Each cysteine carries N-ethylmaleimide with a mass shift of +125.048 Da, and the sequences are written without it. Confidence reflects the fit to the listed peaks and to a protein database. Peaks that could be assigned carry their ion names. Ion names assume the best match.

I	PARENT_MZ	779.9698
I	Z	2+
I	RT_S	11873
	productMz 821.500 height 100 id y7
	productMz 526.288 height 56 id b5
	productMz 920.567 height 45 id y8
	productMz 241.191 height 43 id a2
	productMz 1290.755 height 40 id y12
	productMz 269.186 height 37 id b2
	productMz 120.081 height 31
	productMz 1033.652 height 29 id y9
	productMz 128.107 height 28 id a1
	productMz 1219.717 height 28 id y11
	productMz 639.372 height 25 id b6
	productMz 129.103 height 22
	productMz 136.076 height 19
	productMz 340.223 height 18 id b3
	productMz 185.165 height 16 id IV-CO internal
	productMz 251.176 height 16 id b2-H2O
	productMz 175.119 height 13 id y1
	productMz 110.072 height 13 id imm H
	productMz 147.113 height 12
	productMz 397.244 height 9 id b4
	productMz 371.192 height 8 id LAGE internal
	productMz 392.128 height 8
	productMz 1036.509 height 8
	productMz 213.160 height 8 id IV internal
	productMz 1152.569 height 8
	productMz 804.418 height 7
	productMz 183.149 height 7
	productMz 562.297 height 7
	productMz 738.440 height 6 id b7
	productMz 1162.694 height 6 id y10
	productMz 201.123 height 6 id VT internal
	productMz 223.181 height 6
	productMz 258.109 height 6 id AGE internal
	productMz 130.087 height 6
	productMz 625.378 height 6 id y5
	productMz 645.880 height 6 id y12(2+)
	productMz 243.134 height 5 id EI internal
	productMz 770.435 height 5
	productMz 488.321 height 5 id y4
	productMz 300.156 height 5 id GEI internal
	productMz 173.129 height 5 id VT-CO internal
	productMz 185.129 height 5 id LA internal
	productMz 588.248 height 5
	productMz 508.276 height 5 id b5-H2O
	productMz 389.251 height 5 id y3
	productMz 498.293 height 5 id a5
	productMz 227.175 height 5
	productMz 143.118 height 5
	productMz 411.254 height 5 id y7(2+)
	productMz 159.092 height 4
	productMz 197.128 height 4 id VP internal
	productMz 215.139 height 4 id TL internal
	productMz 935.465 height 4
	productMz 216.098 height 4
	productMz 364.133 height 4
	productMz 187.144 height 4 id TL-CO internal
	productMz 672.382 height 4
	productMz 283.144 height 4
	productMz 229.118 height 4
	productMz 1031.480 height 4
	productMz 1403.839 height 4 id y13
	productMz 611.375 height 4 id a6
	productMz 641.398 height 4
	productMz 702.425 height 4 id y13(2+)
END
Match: [Acetyl]-LLAGEIVPVHVTLR [80%]
Observed mass: 1557.925 Da

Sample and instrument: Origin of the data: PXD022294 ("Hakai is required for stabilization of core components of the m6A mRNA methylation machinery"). Source species: Drosophila melanogaster. Conditions of this sample: strain: S2R+; material: cells; genotype: control knockdown (lacZ dsRNA). The sample was digested using trypsin. MS2 spectra: HCD, acquired on Q Exactive Plus.